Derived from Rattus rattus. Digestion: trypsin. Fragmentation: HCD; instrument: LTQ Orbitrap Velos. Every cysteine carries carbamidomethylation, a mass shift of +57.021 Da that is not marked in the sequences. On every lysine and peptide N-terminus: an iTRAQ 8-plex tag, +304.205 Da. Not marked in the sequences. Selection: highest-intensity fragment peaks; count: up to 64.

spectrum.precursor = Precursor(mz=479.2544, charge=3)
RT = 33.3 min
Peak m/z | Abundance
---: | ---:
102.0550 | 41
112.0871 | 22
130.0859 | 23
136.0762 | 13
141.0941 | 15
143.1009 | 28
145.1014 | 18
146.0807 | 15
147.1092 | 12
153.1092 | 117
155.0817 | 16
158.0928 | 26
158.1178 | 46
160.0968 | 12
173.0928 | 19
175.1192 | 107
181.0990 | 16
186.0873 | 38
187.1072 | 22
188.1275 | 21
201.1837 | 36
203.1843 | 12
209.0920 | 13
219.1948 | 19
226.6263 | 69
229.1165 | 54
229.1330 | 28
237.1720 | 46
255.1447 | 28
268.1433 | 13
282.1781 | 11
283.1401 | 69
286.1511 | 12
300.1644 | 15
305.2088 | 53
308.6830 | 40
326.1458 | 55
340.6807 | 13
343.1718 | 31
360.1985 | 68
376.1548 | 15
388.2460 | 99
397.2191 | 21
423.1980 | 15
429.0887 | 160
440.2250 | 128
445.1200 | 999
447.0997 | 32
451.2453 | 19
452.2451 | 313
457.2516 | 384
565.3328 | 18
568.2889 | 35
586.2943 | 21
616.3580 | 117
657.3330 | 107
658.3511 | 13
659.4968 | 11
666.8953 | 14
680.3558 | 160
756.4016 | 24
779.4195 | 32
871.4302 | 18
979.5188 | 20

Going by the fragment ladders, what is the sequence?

The precursor at m/z 479.2544, charge 3+, has a neutral mass of 1434.741 Da.

y ions: C-terminus first, starting mass water plus a proton (19.018):
y1 175.1192: +156.1014 = R
y3 360.1985: +185.0793 = a mass that would fit A + N, or G + Q
y4 457.2516: +97.0531 = P
y5 586.2943: +129.0427 = E
y6 657.3330: +71.0387 = A
y7 756.4016: +99.0686 = V
y8 871.4302: +115.0286 = D
Delta mass, final y ion to intact peptide (MH+): 564.32 = a mass that would fit L/I + M(+15.99), or P + Y, after taking off the terminal +304.21

b fragments, read from the N-terminus, starting with one proton (1.007):
b1 452.2451: +451.2378 = M(+15.99) with the terminal +304.21
b2 565.3328: +113.0877 = L/I
b3 680.3558: +115.0230 = D
b4 779.4195: +99.0637 = V
b6 979.5188: +200.0993 = a mass that would fit A + E, or L/I + S, or T + V

That gives M(ox)LDVAEP(185.0793 Da)R; these steps do not settle the rest. L = Leu or Ile.

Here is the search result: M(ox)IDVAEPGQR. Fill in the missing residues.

The gap of 185.0793 is GQ, calculated 185.080.
Whole peptide: calculated 1434.744 Da, measured 1434.741.

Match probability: 99%
Assigned peaks: 175.1192 [y1], 360.1985 [y3], 457.2516 [y4], 229.1330 [y4^2+], 586.2943 [y5], 657.3330 [y6], 756.4016 [y7], 871.4302 [y8], 452.2451 [b1], 565.3328 [b2], 680.3558 [b3], 779.4195 [b4], 979.5188 [b6], 158.0928 [y1-17], 286.1511 [y2-17], 343.1718 [y3-17], 440.2250 [y4-17], 568.2889 [y5-18], 616.3580 [b3-64], 283.1401 [int(PGQ)], 102.0550 [imm(E)], 112.0871 [imm(R-17)], 305.2088 [whole tag]